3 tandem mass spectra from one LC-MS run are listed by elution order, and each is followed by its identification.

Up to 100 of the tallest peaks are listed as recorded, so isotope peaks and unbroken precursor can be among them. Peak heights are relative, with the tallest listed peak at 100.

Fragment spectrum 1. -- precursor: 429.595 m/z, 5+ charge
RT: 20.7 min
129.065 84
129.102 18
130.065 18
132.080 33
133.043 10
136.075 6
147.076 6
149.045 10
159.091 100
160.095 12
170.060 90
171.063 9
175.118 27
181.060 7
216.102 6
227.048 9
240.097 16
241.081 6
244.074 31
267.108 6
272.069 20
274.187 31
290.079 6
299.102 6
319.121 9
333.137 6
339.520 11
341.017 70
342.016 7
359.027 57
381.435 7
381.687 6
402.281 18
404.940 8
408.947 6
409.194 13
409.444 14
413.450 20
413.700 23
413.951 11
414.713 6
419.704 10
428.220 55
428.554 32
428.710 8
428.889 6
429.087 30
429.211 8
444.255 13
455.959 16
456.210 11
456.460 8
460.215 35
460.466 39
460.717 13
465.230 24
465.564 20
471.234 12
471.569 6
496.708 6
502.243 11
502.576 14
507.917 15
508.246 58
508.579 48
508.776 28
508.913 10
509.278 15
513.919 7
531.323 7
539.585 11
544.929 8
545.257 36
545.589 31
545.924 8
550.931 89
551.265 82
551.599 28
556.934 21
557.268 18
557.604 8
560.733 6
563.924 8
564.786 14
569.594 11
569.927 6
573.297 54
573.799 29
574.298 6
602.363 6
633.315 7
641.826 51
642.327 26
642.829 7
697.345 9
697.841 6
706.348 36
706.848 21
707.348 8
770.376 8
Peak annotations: 175.118 y1 +R, 274.187 y2 +V, 402.281 y3 +K, 531.323 y4 +E, 602.363 y5 +A, 444.255 y7++ +RE, 508.776 y8++ +E, 339.520 y8+++, 573.297 y9++ +E, 641.826 y10++ +H, 706.348 y11++ +E, 471.234 y11+++, 770.376 y12++ +Q, 513.919 y12+++, 556.934 y13+++ +E, 290.079 b2 +EC(cam), 564.786 y9-NH3++, 633.315 y10-NH3++, 697.345 y11-H2O++, 272.069 b2-H2O, 133.043 C(cam) immonium, 159.091 W immonium, 160.095 W immonium M+1, 471.569 y11+++ M+1, 509.278 y8++ M+1, 557.268 y13+++ M+1, 557.604 y13+++ M+2, 573.799 y9++ M+1, 574.298 y9++ M+2, 642.327 y10++ M+1, 642.829 y10++ M+2, 697.841 y11-H2O++ M+1, 706.848 y11++ M+1, 707.348 y11++ M+2
Leading candidate: EC(cam)WEQEHEEREAEKVR (0.99)

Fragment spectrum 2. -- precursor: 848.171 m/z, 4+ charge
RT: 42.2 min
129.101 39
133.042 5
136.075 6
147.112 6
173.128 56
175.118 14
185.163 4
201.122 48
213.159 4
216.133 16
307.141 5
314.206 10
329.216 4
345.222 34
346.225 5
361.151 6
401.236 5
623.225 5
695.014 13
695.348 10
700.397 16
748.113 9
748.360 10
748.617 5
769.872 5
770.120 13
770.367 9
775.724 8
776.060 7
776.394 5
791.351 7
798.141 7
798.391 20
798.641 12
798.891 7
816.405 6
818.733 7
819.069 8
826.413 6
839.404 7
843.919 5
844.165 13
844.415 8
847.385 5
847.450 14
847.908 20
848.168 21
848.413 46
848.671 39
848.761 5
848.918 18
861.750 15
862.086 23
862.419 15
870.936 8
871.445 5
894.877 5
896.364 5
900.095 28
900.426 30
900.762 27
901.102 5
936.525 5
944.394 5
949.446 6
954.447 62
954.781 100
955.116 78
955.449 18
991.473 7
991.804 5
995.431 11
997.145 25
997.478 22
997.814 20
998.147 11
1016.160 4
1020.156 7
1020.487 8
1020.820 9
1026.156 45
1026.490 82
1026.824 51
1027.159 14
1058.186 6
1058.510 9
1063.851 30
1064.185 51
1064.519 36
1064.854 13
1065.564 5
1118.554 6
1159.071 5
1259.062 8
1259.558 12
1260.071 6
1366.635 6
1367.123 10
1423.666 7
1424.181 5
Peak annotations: 175.118 y1 +R, 345.222 y3 +GL, 870.936 y16++, 695.014 y19+++ +GER, 775.724 y21+++ +LE, 818.733 y22+++ +E, 861.750 y23+++ +E, 900.095 y24+++ +D, 954.447 y25+++ +Y, 997.145 y26+++ +K, 1026.156 y27+++ +S, 769.872 y27++++, 1063.851 y28+++ +L, 798.141 y28++++, 826.413 y29++++ +I, 201.122 b2 +SI, 314.206 b3 +L, 401.236 b4 +S, 173.128 a2, 843.919 precursor-NH3++++, 848.168 precursor++++, 216.133 SK internal, 329.216 LSK internal, 136.075 Y immonium, 346.225 y3 M+1, 695.348 y19+++ M+1, 770.120 y27++++ M+1, 770.367 y27++++ M+2, 776.060 y21+++ M+1, 776.394 y21+++ M+2, 798.391 y28++++ M+1, 798.641 y28++++ M+2, 798.891 y28++++ M+3, 819.069 y22+++ M+1, 844.165 precursor-NH3++++ M+1, 844.415 precursor-NH3++++ M+2, 848.413 precursor++++ M+1, 848.671 precursor++++ M+2, 848.918 precursor++++ M+3, 862.086 y23+++ M+1, 862.419 y23+++ M+2, 871.445 y16++ M+1, 900.426 y24+++ M+1, 900.762 y24+++ M+2, 901.102 y24+++ M+3, 954.781 y25+++ M+1, 955.116 y25+++ M+2, 955.449 y25+++ M+3, 997.478 y26+++ M+1, 997.814 y26+++ M+2, 998.147 y26+++ M+3, 1026.490 y27+++ M+1, 1026.824 y27+++ M+2, 1027.159 y27+++ M+3, 1064.185 y28+++ M+1, 1064.519 y28+++ M+2, 1064.854 y28+++ M+3
Leading candidate: SILSKYDEELEGERPHSFRLEQGGTADGLR (0.99)

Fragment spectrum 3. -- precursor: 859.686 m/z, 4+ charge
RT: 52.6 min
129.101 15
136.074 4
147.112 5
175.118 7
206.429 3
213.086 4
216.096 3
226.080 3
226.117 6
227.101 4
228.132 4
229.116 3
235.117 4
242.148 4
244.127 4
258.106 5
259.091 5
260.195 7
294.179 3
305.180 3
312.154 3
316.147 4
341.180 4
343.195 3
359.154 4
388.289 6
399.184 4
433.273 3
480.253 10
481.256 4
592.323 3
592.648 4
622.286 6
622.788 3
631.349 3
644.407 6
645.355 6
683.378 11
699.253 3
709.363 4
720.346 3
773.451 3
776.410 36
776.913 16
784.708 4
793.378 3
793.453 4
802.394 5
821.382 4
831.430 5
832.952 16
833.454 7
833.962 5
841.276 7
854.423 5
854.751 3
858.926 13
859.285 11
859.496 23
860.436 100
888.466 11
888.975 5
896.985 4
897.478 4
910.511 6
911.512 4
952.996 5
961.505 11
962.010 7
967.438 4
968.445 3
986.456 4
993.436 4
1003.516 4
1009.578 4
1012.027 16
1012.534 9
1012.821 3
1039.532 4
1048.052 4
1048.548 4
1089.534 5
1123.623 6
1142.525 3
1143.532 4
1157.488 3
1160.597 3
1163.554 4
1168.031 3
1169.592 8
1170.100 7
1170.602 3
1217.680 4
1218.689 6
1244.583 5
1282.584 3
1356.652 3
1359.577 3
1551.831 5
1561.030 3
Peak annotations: 175.118 y1 +R, 644.407 y5, 773.451 y6 +E, 910.511 y7 +H, 1009.578 y8 +V, 1123.623 y9 +N, 683.378 y12++ +GGK, 1551.831 y14 +GE, 776.410 y14++, 832.952 y15++ +L, 896.985 y16++ +Q, 961.505 y17++ +E, 1012.027 y18++ +T, 1169.592 y21++ +SDL, 888.466 y16-NH3++, 952.996 y17-NH3++, 1003.516 y18-NH3++, 1160.597 y21-H2O++, 226.080 b2-H2O, 709.363 b6-H2O, 967.438 b8-H2O, 1282.584 b11-H2O, 216.096 a2, 316.147 ISD internal, 359.154 TEQ internal, 776.913 y14++ M+1, 833.454 y15++ M+1, 833.962 y15++ M+2, 888.975 y16-NH3++ M+1, 911.512 y7 M+1, 962.010 y17++ M+1, 968.445 b8-H2O M+1, 1012.534 y18++ M+1, 1170.100 y21++ M+1, 1170.602 y21++ M+2
Leading candidate: ENKNLQEEISDLTEQLGEGGKNVHELEKVR (0.99)

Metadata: Sample from Homo sapiens. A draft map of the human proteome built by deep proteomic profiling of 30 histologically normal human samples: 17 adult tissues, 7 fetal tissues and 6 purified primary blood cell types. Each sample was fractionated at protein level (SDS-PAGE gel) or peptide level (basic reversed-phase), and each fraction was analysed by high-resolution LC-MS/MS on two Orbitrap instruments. Experimental condition: clinical group: histologically normal; time: fetal; material: heart; extract: basic reversed-phase peptide fractionation; method: basic reversed-phase fractionation, LTQ Orbitrap Elite; fraction: 18. Protease for the digest: trypsin. Acquired with HCD fragmentation.